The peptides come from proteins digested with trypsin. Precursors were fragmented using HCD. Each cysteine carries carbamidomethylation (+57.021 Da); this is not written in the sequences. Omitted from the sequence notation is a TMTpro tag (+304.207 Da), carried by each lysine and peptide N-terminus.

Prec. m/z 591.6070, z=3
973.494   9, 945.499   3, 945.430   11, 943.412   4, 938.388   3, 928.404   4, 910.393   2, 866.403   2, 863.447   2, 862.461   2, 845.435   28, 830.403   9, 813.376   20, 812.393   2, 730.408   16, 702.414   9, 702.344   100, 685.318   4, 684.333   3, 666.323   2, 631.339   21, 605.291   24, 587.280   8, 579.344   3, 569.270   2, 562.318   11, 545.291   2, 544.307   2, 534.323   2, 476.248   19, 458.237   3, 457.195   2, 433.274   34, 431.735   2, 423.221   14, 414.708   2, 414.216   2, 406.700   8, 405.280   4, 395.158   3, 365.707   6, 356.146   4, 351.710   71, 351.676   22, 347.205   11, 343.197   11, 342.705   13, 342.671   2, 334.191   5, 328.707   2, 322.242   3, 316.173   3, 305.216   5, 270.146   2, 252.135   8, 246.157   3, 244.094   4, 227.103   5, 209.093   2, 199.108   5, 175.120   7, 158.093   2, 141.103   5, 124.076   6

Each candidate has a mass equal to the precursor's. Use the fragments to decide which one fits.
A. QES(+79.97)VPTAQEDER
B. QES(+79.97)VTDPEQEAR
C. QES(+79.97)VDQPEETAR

Answer C: QES(+79.97)VDQPEETAR. Matched b and y fragment ions: 4 for A, 6 for B and 12 for C.

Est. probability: 99%
Labelled peaks:
y1 175.120
y2 246.157
y3 347.205
y4 476.248
y5 605.291
y6 702.344
y6^2 351.676
y7 830.403
y8 945.430
b1 433.274
b2 562.318
b5 943.412
y1-17 158.093
y4-18 458.237
y5-18 587.280
y6-18 684.333
y6-17 685.318
y6-18^2 342.671
y7-18 812.393
y7-17 813.376
y7-18^2 406.700
y8-17 928.404
b2-18 544.307
b2-17 545.291
b3-98 631.339
b4-98 730.408
b5-98 845.435
b6-98 973.494
a1 405.280
a2 534.323
int PE-28 199.108
int PE-18 209.093
int PE 227.103
int DQ 244.094
int PEE 356.146
int PEET 457.195
cleaved tag 305.216